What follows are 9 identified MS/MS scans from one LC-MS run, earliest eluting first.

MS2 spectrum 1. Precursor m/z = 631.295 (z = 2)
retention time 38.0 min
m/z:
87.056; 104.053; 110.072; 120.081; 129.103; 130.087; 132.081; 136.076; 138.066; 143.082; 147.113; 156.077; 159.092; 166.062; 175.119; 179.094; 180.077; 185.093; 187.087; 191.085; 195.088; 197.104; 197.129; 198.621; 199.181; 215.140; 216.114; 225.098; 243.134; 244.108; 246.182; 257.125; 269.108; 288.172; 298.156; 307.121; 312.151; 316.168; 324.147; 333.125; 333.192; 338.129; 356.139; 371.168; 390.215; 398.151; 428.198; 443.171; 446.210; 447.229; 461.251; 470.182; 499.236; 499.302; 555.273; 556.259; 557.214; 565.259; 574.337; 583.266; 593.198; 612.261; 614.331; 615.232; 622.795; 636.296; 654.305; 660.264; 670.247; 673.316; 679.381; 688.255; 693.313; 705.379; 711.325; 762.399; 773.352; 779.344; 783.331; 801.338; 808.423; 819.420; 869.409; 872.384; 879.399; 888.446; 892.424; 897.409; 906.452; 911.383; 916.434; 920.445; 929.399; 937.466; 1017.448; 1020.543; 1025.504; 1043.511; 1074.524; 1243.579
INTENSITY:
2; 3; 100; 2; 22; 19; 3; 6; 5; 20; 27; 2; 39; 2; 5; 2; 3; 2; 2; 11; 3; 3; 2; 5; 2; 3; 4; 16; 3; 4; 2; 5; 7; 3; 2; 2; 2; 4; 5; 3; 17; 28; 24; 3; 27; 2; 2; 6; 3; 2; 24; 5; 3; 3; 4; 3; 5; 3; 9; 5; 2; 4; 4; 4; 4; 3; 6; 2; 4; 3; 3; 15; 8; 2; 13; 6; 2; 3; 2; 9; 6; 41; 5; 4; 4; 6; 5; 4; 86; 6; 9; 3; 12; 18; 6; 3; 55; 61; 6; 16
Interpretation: SMHSGGMLAGWK (confidence 99%)
Assigned peaks: 110.072 [H immonium], 906.452 [y9], 1043.511 [y10], 1025.504 [y10-H2O], 819.420 [y8], 159.092 [W immonium], 338.129 [b3-H2O], 147.113 [y1], 390.215 [y3], 461.251 [y4], 356.139 [b3], 129.103 [y1-H2O], 130.087 [y1-NH3], 333.192 [y2], 225.098 [int(HS)], 688.255 [b7], 929.399 [b10], 191.085 [a2], 574.337 [y5], 801.338 [b8], 269.108 [int(MH)], 888.446 [y9-H2O], 911.383 [b10-H2O], 443.171 [b4], 762.399 [y7], 557.214 [b6], 872.384 [b9], 216.114 [int(GW-CO)], 316.168 [y2-NH3], 670.247 [b7-H2O], 244.108 [int(GW)], 333.125 [int(SGGM)], 197.104 [int(HS-CO)], 104.053 [M immonium], 783.331 [b8-H2O], 660.264 [a7], 705.379 [y6]

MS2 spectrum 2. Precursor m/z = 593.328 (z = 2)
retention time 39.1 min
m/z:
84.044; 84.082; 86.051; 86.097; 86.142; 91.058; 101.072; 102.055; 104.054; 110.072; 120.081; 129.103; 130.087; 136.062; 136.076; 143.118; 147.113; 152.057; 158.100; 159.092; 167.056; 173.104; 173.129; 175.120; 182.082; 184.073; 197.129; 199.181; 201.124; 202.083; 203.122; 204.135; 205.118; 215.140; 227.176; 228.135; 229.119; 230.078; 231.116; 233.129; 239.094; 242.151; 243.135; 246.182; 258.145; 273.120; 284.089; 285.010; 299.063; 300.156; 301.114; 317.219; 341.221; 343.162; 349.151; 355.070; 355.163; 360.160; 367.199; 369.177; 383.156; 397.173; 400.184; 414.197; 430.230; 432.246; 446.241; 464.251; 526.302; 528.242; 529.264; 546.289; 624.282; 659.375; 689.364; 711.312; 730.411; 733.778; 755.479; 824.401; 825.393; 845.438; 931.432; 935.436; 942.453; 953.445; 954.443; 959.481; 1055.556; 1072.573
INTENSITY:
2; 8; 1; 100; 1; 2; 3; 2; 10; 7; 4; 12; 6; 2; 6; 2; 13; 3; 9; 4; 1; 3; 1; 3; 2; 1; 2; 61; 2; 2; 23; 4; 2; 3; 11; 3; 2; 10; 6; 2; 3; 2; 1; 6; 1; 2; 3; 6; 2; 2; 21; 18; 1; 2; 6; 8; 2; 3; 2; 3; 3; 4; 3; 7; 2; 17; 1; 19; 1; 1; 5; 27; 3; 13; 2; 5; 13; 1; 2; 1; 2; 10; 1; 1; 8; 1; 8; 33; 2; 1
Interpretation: LINDAINN[Deamidated]AVK (confidence 98%)
Assigned peaks: 86.097 [L/I immonium], 199.181 [a2], 959.481 [y9], 546.289 [y5], 301.114 [int(NDA)], 317.219 [y3], 432.246 [y4], 659.375 [y6], 730.411 [y7], 147.113 [y1], 129.103 [y1-H2O], 227.176 [b2], 230.078 [int(ND)], 845.438 [y8], 942.453 [y9-NH3], 84.082 [K-NH3 immonium], 414.197 [int(INDA)], 246.182 [y2], 130.087 [y1-NH3], 529.264 [y5-NH3], 228.135 [int(IN)], 400.184 [int(NN[Deamidated]AV)], 343.162 [int(IND)], 202.083 [int(ND-CO)], 300.156 [int(DAI)], 341.221 [b3], 1072.573 [y10]

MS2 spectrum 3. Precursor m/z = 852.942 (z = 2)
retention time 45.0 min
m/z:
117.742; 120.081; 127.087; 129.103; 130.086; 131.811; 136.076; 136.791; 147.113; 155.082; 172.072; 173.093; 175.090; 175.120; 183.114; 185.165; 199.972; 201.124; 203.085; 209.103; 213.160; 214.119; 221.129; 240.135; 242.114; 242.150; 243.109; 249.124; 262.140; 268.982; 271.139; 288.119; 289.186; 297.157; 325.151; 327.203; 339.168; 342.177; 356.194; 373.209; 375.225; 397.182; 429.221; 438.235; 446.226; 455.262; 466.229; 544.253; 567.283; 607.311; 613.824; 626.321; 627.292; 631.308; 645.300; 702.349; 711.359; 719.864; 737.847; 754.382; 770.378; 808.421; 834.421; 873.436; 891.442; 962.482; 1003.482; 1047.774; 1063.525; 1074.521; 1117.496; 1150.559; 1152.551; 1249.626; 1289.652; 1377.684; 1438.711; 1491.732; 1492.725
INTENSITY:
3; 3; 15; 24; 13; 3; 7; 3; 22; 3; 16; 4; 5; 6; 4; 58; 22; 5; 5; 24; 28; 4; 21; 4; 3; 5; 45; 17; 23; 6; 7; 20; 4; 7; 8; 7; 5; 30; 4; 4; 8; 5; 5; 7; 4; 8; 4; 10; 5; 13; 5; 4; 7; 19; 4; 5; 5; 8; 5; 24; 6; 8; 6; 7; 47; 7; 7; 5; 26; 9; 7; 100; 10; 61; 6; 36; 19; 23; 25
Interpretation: IVNGAVSTAHFTMLDK picked at isotope +1 (confidence 99%)
Assigned peaks: 1150.559 [y10], 1249.626 [y11], 185.165 [a2], 891.442 [y7], 243.109 [int(NGA)], 1377.684 [y13], 342.177 [int(VNGA)], 213.160 [b2], 1063.525 [y9], 1492.725 [y14 isotope], 129.103 [y1-H2O], 209.103 [int(AH)], 754.382 [y6], 1491.732 [y14], 262.140 [y2], 147.113 [y1], 221.129 [int(FT-CO)], 249.124 [int(FT)], 172.072 [int(NG)], 130.086 [y1-NH3], 607.311 [y5], 455.262 [b5], 375.225 [y3], 271.139 [int(VNG)], 873.436 [y7-H2O], 327.203 [b3], 438.235 [b5-NH3], 962.482 [y8], 397.182 [int(STAH)], 214.119 [int(VN)], 173.093 [int(TA)], 155.082 [int(TA-H2O)], 120.081 [F immonium]

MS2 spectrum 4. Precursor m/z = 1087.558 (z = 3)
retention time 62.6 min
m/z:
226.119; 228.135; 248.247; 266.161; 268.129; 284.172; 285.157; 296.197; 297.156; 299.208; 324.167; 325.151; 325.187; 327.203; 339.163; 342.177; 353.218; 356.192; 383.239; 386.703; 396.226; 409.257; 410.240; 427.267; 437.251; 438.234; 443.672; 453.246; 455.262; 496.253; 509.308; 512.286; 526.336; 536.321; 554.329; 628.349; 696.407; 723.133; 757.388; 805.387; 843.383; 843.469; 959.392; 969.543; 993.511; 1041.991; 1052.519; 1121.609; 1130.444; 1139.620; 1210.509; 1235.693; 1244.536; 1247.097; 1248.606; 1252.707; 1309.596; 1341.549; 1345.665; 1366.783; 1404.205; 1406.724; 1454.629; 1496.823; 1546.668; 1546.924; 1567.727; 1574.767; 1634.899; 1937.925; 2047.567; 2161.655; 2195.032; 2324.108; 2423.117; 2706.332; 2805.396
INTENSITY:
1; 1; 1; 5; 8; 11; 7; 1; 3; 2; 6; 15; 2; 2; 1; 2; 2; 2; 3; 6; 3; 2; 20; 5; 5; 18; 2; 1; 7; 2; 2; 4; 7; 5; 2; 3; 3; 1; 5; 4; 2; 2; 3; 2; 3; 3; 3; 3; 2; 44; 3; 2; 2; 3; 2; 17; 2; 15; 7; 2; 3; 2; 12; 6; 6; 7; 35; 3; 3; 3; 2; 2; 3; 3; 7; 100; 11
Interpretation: QGVGIVPVQGNIC[Carbamidomethyl]SGC[Carbamidomethyl]HMILPAQFAIEVHK picked at isotope +1 (confidence 90%)
Assigned peaks: 2706.332 [y24], 1139.620 [y10], 410.240 [int(LPAQ)], 438.234 [b5-NH3], 1252.707 [y11], 325.151 [b4-NH3], 284.172 [y2], 2805.396 [y25], 268.129 [b3-NH3], 285.157 [b3], 455.262 [b5], 526.336 [a6], 1496.823 [y13], 324.167 [b4-H2O], 536.321 [b6-H2O], 427.267 [a5], 437.251 [b5-H2O], 266.161 [y2-H2O], 512.286 [y4], 1052.519 [b20-NH3++], 383.239 [y3], 1247.097 [y22-NH3++], 696.407 [y6], 297.156 [int(PAQ)], 628.349 [int(PAQFAI)], 1121.609 [y10-H2O], 554.329 [b6], 843.469 [y7], 327.203 [int(GVGI)], 342.177 [b4], 496.253 [int(PVQGN)], 325.187 [int(PVQ)], 296.197 [int(VPV)], 228.135 [int(VQ)]

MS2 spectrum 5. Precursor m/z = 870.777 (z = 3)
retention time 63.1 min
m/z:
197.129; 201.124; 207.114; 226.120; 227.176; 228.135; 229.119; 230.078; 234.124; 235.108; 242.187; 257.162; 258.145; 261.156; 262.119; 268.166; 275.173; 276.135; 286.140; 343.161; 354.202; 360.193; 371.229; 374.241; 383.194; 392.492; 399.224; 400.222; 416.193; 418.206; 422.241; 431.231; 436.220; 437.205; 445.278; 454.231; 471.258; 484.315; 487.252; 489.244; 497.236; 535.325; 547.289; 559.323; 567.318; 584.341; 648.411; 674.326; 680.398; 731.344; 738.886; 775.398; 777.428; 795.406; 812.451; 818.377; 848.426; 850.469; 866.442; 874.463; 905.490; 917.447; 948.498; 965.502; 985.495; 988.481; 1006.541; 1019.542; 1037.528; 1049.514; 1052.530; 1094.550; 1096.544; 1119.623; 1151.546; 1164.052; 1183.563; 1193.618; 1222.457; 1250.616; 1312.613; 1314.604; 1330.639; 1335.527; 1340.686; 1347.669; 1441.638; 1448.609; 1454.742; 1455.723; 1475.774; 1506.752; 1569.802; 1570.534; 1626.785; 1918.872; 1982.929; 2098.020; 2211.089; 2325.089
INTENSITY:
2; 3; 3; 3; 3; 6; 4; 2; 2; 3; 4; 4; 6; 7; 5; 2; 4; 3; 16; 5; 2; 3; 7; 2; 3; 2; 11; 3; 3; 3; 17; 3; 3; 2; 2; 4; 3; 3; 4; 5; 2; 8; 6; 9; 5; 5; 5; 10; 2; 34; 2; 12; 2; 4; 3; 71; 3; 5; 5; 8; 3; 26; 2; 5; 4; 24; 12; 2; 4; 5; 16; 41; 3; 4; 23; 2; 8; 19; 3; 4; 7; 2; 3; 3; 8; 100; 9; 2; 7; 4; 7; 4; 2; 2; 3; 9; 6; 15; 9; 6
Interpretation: GLDLLESVSGYKPVYAVSGGQAQDR picked at isotope +1 (confidence 99%)
Assigned peaks: 1347.669 [y13], 818.377 [y8], 731.344 [y7], 917.447 [y9], 988.481 [y10], 1151.546 [y11], 286.140 [b3], 1052.530 [b21-NH3++], 2098.020 [y20], 775.398 [y22+++], 399.224 [b4], 674.326 [y6], 2211.089 [y21], 1475.774 [y14], 371.229 [a4], 258.145 [a3], 1049.514 [y20++], 489.244 [y4], 1250.616 [y12], 229.119 [int(LD)], 201.124 [int(LD-CO)], 431.231 [int(PVYA)], 1330.639 [y13-NH3], 235.108 [int(YA)], 360.193 [int(PVY)], 418.206 [y3], 207.114 [int(YA-CO)], 848.426 [y16++], 227.176 [int(LL)], 436.220 [int(SGYK)], 197.129 [int(PV)]

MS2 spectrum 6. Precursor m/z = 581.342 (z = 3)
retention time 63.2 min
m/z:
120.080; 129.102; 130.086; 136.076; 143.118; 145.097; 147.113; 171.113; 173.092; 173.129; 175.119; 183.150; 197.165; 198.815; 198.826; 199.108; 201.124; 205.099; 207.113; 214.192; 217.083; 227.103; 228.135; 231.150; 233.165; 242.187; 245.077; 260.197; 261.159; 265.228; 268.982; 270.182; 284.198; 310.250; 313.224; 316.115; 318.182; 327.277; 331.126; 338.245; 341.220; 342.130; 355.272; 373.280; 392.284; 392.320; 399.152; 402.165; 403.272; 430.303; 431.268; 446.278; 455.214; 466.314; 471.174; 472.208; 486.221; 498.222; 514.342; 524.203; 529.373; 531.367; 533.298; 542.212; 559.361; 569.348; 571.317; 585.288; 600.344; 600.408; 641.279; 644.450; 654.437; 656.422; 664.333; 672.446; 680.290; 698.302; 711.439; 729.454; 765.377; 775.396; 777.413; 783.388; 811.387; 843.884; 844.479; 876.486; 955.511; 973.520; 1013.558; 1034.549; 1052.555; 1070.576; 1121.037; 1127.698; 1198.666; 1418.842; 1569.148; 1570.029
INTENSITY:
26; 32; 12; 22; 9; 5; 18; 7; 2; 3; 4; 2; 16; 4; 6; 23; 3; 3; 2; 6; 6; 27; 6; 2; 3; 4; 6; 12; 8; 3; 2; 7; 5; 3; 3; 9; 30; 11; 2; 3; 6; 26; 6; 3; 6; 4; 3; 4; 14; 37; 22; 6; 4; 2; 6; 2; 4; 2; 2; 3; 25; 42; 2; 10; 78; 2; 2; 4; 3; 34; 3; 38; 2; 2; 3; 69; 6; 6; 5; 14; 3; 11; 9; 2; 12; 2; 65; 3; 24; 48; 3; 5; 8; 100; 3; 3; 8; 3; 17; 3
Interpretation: KIFGILPEDEAVGLIK (confidence 99%)
Assigned peaks: 1070.576 [y10], 559.361 [b5], 672.446 [b6], 844.479 [y8], 973.520 [y9], 531.367 [a5], 644.450 [a6], 430.303 [y4], 600.408 [y6], 129.102 [y1-H2O], 318.182 [int(IFG)], 227.103 [int(PE)], 120.080 [F immonium], 342.130 [int(PED)], 529.373 [y5], 955.511 [y9-H2O], 199.108 [int(PE-CO)], 431.268 [int(IFGI)], 147.113 [y1], 729.454 [y7], 260.197 [y2], 130.086 [y1-NH3], 542.212 [int(PEDEA)], 143.118 [int(GI-CO)], 316.115 [int(DEA)], 1052.555 [y10-H2O], 261.159 [int(IF)], 171.113 [int(GI)], 270.182 [int(VGL)], 217.083 [int(ED-CO)], 341.220 [int(AVGL)], 446.278 [b4], 214.192 [a2], 471.174 [int(PEDE)], 228.135 [int(AVG)], 245.077 [int(ED)], 355.272 [y3-H2O], 711.439 [y7-H2O], 284.198 [int(GIL)], 242.187 [b2], 455.214 [int(LPED)], 373.280 [y3], 205.099 [int(FG)], 233.165 [int(IF-CO)], 641.279 [int(PEDEAV)], 654.437 [b6-H2O]

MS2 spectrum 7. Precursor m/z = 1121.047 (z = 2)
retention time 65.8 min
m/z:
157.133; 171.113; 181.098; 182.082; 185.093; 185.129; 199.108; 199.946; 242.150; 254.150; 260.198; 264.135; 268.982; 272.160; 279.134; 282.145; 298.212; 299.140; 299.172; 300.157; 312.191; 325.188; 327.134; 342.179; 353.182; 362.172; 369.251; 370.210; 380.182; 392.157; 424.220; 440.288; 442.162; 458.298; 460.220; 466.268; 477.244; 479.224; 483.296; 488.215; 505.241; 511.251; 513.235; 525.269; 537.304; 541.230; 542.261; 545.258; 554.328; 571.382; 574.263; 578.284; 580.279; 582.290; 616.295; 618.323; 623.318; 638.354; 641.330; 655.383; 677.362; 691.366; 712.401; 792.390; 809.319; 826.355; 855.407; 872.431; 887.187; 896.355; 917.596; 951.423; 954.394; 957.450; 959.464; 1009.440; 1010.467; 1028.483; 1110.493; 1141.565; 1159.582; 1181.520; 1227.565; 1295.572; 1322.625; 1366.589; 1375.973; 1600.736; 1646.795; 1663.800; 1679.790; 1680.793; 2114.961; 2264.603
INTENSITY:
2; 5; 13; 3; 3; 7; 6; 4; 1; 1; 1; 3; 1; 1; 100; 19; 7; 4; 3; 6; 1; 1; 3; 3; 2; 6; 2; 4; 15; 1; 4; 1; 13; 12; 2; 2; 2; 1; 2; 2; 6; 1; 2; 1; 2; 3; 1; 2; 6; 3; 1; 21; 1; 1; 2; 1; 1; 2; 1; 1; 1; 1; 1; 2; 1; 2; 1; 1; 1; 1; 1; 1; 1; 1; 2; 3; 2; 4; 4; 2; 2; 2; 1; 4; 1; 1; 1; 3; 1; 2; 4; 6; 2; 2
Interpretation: AIIANATGC[Carbamidomethyl]SSIYGGNLPTTPY (confidence 99%)
Assigned peaks: 279.134 [y2], 578.284 [y5], 282.145 [int(PTT-H2O)], 380.182 [y3], 181.098 [int(PT-H2O)], 185.129 [b2], 298.212 [b3], 199.108 [int(PT)], 362.172 [y3-H2O], 554.328 [b6], 300.157 [int(PTT)], 171.113 [int(PT-CO)], 370.210 [int(IANA)], 1028.483 [b11-H2O], 342.179 [int(GGNL)], 299.172 [int(IAN)], 182.082 [y1], 1663.800 [b17], 466.268 [b5-NH3], 1141.565 [b12-H2O], 157.133 [a2], 537.304 [b6-NH3], 1159.582 [b12], 638.354 [b7-NH3], 369.251 [b4], 483.296 [b5], 959.464 [b10], 1646.795 [b17-NH3], 392.157 [int(YGGN)], 855.407 [b9-NH3], 325.188 [int(NLP)], 712.401 [b8], 872.431 [b9], 691.366 [y6], 655.383 [b7], 312.191 [int(LPT)]

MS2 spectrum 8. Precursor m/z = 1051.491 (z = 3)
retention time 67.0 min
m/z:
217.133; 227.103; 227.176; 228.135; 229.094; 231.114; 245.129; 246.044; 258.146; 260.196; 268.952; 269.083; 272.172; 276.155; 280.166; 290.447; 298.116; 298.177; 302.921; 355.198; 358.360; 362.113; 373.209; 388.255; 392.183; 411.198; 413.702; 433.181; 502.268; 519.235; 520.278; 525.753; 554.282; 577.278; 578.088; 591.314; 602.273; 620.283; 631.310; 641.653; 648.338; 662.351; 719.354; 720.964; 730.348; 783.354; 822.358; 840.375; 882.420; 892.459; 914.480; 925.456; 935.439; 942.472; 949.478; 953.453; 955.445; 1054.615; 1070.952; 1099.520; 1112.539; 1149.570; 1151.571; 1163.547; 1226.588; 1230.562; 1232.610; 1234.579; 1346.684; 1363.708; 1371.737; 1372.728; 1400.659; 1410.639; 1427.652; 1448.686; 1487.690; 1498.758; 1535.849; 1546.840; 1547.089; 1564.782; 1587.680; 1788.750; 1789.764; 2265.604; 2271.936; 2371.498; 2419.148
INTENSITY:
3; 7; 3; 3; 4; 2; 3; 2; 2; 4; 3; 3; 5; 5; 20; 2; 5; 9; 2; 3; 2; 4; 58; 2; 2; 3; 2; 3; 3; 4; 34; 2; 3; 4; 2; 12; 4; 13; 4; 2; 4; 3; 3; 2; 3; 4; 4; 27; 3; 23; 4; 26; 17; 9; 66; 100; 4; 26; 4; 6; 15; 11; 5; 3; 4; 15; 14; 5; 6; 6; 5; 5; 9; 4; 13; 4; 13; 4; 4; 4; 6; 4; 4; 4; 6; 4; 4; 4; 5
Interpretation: AYFHTYGLPVTISNC[Carbamidomethyl]SNNYGPFQFPEK picked at isotope +1 (confidence 90%); alternatively AYFHTYGLPVTISN[Deamidated]C[Carbamidomethyl]SNNYGPFQFPEK (confidence 5%)
The 1 Da shift has two readings: isotope or deamidation.
Assigned peaks for the leading candidate: 953.453 [b8], 949.478 [y8], 373.209 [y3], 520.278 [y4], 840.375 [b7], 925.456 [a8], 892.459 [y7], 280.166 [int(PVT-H2O)], 935.439 [b8-H2O], 1112.539 [y9], 1232.610 [b11-H2O], 1427.652 [y12], 620.283 [b5], 1149.570 [b10], 298.177 [int(PVT)], 227.103 [int(PE)], 1363.708 [b12], 1789.764 [y15 isotope], 276.155 [y2], 362.113 [int(SNC[Carbamidomethyl])], 648.338 [y5], 229.094 [int(NN)], 1788.750 [y15], 519.235 [b4], 783.354 [b6], 1410.639 [y12-NH3], 631.310 [y5-NH3], 822.358 [b7-H2O], 1226.588 [y10], 1564.782 [b14], 1587.680 [y13], 602.273 [b5-H2O], 355.198 [y3-H2O], 502.268 [y4-H2O], 217.133 [int(PF-CO)], 245.129 [int(PF)], 258.146 [y2-H2O], 392.183 [b6++], 525.753 [b9++]

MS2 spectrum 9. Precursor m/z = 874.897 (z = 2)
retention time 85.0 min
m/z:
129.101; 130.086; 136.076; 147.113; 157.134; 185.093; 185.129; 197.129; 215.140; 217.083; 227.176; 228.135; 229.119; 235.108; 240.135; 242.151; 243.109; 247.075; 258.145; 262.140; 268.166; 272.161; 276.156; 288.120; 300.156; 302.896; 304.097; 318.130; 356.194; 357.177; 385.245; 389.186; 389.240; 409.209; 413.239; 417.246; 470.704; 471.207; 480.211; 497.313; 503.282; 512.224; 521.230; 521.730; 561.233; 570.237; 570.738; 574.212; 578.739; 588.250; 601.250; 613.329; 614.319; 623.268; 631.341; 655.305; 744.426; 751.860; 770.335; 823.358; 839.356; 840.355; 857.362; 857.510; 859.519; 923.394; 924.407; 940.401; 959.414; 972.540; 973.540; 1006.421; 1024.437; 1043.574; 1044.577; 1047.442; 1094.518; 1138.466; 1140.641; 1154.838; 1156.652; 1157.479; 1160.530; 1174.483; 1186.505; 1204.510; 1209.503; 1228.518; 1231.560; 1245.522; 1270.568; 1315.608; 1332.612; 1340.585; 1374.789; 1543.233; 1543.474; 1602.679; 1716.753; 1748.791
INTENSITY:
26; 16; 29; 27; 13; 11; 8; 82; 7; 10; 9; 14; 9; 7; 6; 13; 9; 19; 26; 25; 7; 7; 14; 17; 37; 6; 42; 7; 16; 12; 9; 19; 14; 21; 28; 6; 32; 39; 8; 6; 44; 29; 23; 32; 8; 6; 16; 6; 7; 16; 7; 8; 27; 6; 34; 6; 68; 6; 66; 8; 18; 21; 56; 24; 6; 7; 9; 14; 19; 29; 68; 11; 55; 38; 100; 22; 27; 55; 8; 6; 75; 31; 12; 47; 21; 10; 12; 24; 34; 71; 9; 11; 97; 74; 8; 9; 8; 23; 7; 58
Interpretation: MDGITALEQIMDFDK with a sodium ion in place of a proton (+21.982 Da); the site is not settled (confidence 90%)
Assigned peaks: 1332.612 [y11], 1340.585 [b12], 1748.791 [precursor], 304.097 [b3], 1231.560 [y10], 147.113 [y1], 1094.518 [b10], 129.101 [y1-H2O], 262.140 [y2], 1602.679 [b14], 1047.442 [y8], 409.209 [y3], 247.075 [b2], 130.086 [y1-NH3], 1160.530 [y9], 751.860 [y13++]

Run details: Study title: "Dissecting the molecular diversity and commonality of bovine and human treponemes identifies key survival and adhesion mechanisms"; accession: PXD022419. The sample: organism: Treponema phagedenis; material: cell pellet. Digestion: trypsin. Recorded on Q Exactive.